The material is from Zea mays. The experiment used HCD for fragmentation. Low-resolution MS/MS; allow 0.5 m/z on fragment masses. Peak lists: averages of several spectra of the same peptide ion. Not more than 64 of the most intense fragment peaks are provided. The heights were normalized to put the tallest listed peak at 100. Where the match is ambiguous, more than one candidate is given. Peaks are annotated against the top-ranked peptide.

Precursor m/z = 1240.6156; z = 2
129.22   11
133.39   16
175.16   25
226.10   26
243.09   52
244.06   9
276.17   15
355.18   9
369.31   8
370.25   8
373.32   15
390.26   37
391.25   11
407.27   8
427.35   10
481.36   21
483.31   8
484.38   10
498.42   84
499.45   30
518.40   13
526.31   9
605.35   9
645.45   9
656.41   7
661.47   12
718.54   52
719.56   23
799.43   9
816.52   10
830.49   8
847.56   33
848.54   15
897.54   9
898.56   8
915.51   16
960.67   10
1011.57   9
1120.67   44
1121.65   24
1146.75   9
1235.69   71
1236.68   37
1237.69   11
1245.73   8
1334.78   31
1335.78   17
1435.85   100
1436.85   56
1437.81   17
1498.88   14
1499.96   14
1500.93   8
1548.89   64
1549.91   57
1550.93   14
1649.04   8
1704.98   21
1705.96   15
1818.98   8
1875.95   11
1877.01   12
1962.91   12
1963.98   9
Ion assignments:
* 1435.85 = y(12)
* 498.42 = y(4)
* 1235.69 = y(10)
* 1548.89 = y(13)
* 1549.91 = y(13) M+1
* 1436.85 = y(12) M+1
* 243.09 = b(2)
* 718.54 = y(6)
* 1120.67 = y(9)
* 1236.68 = y(10) M+1
* 390.26 = b(3)
* 847.56 = y(7)
* 1334.78 = y(11)
* 499.45 = y(4) M+1
* 226.10 = b(2)-NH3
* 175.16 = y(1)
* 1121.65 = y(9) M+1
* 719.56 = y(6) M+1
* 481.36 = y(4)-NH3
* 1704.98 = y(15)
* 1335.78 = y(11) M+1
* 915.51 = b(9)-NH3
* 373.32 = b(3)-NH3
* 1705.96 = y(15) M+1
* 848.54 = y(7) M+1
* 518.40 = b(4)
* 1877.01 = y(17) M+1
* 661.47 = y(5)
* 1875.95 = y(17)
* 391.25 = b(3) M+1
* 960.67 = y(8)
* 816.52 = b(8)-NH3
* 605.35 = b(5)
* 645.45 = b(6)-NH3
* 1146.75 = b(11)
* 1818.98 = y(16)
* 830.49 = y(7)-NH3
* 1245.73 = b(12)
Leading candidate: NQFQSGNGVITVDC[+57.0215]IEGYPLIR
ID confidence: secure
Runners-up: none
PTMs: carbamidomethylation on C14 | Chemical formula: C108H170N30O35S | Calculated mass: 2479.2166 Da | Share of listed intensity explained: 80% | Residues whose order the peaks leave open: N1-Q2, G8-V9, P19-I21